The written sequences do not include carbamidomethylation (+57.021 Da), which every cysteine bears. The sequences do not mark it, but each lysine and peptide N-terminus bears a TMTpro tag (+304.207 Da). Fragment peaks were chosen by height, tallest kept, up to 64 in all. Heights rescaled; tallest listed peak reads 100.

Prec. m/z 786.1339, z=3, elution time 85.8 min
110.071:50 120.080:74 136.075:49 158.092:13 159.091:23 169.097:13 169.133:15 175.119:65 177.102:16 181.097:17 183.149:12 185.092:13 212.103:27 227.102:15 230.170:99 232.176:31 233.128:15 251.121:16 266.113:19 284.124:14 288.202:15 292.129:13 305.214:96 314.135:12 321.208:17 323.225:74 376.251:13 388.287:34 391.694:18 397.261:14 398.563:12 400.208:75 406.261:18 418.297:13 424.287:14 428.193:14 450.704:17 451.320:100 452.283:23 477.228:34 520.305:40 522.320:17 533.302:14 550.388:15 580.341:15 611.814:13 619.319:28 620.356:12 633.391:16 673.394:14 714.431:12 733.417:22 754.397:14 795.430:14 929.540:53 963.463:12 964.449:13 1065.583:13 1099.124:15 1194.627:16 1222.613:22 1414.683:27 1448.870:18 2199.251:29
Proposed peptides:
* FQSQISKPVSLSASLR (confident)
Modifications: only the fixed ones | Formula: C93[13C]14H180N24[15N]4O30 | Error: +1.2 ppm | Explained intensity: 27% | Protein: Beta-1,4-N-acetylgalactosaminyltransferase 3 (B4galnt3, Q6L8S8) | Residues: 227-242 | Precursor neutral mass: 2355.380 Da | Order not shown by the fragments: S3-Q4, S6-K7, P8-V9, S10-L11, S12-S14
Explained peaks:
110.071 50 ?
120.080 74 imm(F)
136.075 49 ?
158.092 13 y1-NH3+
159.091 23 ?
169.097 13 ?
169.133 15 ?
175.119 65 y1+
177.102 16 ?
181.097 17 ?
183.149 12 ?
185.092 13 ?
212.103 27 ?
227.102 15 ?
230.170 99 ?
232.176 31 ?
233.128 15 ?
251.121 16 ?
266.113 19 ?
284.124 14 ?
288.202 15 y2+
292.129 13 ?
305.214 96 whole tag
314.135 12 ?
321.208 17 ?
323.225 74 ?
376.251 13 ?
388.287 34 ?
391.694 18 ?
397.261 14 ?
398.563 12 ?
400.208 75 ?
406.261 18 ?
418.297 13 ?
424.287 14 a1+
428.193 14 ?
450.704 17 ?
451.320 100 ?
452.283 23 b1+
477.228 34 ?
520.305 40 ?
522.320 17 ?
533.302 14 y5+
550.388 15 ?
580.341 15 b2+
611.814 13 ?
619.319 28 ?
620.356 12 ?
633.391 16 ?
673.394 14 ?
714.431 12 b7++
733.417 22 y7+
754.397 14 ?
795.430 14 b4+
929.540 53 y9+
963.463 12 ?
964.449 13 ?
1065.583 13 ?
1099.124 15 ?
1194.627 16 ?
1222.613 22 ?
1414.683 27 ?
1448.870 18 y11+
2199.251 29 ?

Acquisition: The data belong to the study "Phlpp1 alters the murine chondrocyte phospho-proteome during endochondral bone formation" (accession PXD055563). The specimen is from Mus musculus. Experimental condition: material: chondrocytes; extract: total protein (unenriched); fraction: 08. The peptides result from digestion with trypsin. Instrument: Orbitrap Fusion Lumos.